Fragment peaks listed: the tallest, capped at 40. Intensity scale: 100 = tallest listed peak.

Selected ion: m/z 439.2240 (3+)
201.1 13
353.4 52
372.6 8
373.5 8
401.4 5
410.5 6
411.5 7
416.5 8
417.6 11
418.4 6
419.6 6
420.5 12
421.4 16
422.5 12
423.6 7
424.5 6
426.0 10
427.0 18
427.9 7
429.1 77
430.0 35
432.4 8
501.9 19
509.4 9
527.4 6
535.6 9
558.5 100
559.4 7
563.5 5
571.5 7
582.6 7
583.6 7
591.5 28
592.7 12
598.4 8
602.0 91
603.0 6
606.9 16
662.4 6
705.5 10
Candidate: ISLDAAM(+15.99)ASGHVK
Match probability: 99%
PTMs: oxidation on M7; Calculated mass: 1314.6602 Da; Backbone bonds with an ion: 7 of 12; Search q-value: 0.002; Measured neutral mass: 1314.650 Da; Stretches of unproven order: A8-H11, V12-K13
Fragment ions:
b2	201.1
y7^2	373.5
b4	429.1
y10^2	501.9
b11^2	535.6
y11^2	558.5
y6	598.4
y12^2	602.0

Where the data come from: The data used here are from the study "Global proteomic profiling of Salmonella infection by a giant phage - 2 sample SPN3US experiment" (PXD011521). The sample was digested using trypsin. Measured on LTQ Orbitrap Velos. MS2 resolution: low (0.5 m/z tolerance).